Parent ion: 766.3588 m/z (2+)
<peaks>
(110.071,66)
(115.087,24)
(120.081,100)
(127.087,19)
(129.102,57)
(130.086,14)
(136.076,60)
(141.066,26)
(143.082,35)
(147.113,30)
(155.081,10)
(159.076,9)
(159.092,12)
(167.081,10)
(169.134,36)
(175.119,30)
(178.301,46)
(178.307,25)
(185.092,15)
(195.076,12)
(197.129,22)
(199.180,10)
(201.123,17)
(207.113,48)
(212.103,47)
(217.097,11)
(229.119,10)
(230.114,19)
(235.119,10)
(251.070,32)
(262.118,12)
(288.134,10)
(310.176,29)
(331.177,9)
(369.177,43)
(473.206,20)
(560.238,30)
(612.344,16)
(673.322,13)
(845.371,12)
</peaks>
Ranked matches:
- AASFNPVGDISM(+31.99)YK - 0.90
Mods: dioxidation on M12
Bond coverage: 8 of 13
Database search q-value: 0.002
Species: Scylla paramamosain
Order taken from the database: F4-V7, G8-D9
Annotation:
ion	m/z
a2	115.087
F immonium	120.081
y1-H2O	129.102
y1-NH3	130.086
Y immonium	136.076
int AS-H2O	141.066
b2	143.082
y1	147.113
int AS	159.076
int PV-CO	169.134
int PV	197.129
int IS	201.123
b3-H2O	212.103
int DI	229.119
b3	230.114
int SM(+31.99)	251.070
int FN	262.118
y2	310.176
int PVGD	369.177
y3	473.206
y4	560.238
y5	673.322
y7	845.371

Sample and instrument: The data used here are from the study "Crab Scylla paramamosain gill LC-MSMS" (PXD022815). Organism of origin: Scylla paramamosain. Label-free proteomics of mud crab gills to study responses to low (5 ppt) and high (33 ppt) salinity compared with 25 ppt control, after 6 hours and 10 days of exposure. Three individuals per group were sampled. Digestion was done with trypsin. MS/MS on Orbitrap Fusion Lumos, fragmentation by HCD.